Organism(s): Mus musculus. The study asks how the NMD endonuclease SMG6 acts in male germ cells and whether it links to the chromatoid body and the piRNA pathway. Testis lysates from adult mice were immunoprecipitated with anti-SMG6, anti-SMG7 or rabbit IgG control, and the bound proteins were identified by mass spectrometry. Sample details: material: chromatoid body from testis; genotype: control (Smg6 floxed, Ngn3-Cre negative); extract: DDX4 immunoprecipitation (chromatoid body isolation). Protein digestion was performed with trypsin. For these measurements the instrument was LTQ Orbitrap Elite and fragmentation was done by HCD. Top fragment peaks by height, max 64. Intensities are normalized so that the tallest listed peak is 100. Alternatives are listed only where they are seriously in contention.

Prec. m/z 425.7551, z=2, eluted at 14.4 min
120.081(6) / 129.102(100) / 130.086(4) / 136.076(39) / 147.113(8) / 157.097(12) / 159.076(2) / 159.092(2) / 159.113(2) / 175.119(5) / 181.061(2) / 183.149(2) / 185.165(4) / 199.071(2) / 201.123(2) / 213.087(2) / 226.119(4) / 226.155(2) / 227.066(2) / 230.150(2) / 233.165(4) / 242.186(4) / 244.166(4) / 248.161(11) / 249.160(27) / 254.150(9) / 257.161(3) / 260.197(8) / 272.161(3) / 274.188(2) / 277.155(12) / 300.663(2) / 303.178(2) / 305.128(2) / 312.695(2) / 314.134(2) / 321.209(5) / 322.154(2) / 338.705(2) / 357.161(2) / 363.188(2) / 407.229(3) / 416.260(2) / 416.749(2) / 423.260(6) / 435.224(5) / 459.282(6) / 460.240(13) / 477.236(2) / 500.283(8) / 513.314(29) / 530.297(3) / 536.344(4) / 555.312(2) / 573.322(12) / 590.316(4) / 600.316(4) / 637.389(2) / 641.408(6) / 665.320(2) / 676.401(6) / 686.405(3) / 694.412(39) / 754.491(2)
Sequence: GVGTLYLK 99%
Modified residues: none
Elemental formula: C40H67N9O11
Calculated mass: 849.4960 Da
Share of listed intensity explained: 61%
Bonds covered: 6 of 7
Species: Mus musculus
Precursor neutral mass: 849.496 Da
Residues whose order the peaks leave open: G1-V2
Peak identities:
- 129.102: a2
- 130.086: y1-NH3
- 136.076: imm Y
- 147.113: y1
- 157.097: b2
- 159.076: int(GT)
- 242.186: y2-H2O
- 249.160: int(LY-CO)
- 254.150: int(GTL-H2O)
- 260.197: y2
- 272.161: int(GTL)
- 277.155: int(LY)
- 338.705: y6-H2O²⁺
- 416.749: precursor-H2O²⁺
- 423.260: y3
- 435.224: int(GTLY)
- 536.344: y4
- 637.389: y5
- 676.401: y6-H2O
- 694.412: y6